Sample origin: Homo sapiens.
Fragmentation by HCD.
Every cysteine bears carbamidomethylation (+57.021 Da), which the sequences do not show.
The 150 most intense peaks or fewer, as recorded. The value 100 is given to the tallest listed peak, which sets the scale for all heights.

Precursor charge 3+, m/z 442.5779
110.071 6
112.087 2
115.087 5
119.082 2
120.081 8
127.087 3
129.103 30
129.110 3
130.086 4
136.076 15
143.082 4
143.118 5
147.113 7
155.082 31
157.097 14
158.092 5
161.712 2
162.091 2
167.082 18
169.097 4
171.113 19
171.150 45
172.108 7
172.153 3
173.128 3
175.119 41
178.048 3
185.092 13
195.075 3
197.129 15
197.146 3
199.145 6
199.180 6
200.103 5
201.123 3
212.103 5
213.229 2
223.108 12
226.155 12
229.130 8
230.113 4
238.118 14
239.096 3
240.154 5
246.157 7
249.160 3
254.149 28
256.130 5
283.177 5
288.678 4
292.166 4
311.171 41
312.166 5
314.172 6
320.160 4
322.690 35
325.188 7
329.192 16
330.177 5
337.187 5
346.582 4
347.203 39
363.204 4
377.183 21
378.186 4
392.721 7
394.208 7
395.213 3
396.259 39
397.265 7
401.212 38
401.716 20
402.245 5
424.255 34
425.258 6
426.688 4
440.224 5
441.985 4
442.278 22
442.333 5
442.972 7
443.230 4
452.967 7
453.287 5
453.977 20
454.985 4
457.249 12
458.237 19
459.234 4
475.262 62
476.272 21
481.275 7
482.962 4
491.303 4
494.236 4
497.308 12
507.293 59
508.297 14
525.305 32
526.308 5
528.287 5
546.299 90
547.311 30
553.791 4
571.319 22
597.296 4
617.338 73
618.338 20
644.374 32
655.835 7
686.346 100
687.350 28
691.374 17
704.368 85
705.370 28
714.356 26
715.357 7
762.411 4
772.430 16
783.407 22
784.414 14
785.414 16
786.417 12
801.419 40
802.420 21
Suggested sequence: PGVGLTPSAAQTAR, probability 0.99
Theoretical neutral mass: 1324.7099 Da; Backbone bonds with an ion: 12 of 13; Protein: Lymphotoxin-alpha (LTA, P01374); Organism: Homo sapiens; Measured neutral mass: 1324.712 Da
Labelled peaks:
112.09 → imm R-NH3
115.09 → internal-AA-CO
127.09 → a2
129.10 → internal-GV-CO
143.08 → internal-AA
143.12 → internal-GL-CO
155.08 → b2
157.10 → internal-GV
158.09 → y1-NH3
167.08 → internal-PS-H2O
171.11 → internal-GL
172.11 → internal-AQ-CO
175.12 → y1
185.09 → internal-PS
200.10 → internal-AQ
212.10 → internal-QT-H2O
226.16 → a3
229.13 → y2-NH3
230.11 → internal-QT
238.12 → internal-PSA-H2O
246.16 → y2
254.15 → b3
256.13 → internal-PSA
283.18 → a4
311.17 → b4
329.19 → y3-H2O
330.18 → y3-NH3
347.20 → y3
396.26 → a5
397.27 → a5 isotope
401.21 → y8++
401.72 → y8++ isotope
424.26 → b5
425.26 → b5 isotope
457.25 → y4-H2O
458.24 → y4-NH3
475.26 → y4
497.31 → a6
507.29 → b6-H2O
508.30 → b6-H2O isotope
525.31 → b6
526.31 → b6 isotope
528.29 → y5-H2O
546.30 → y5
617.34 → y6
618.34 → y6 isotope
691.37 → b8-H2O
704.37 → y7
705.37 → y7 isotope
762.41 → b9-H2O
783.41 → y8-H2O
784.41 → y8-H2O isotope
801.42 → y8
802.42 → y8 isotope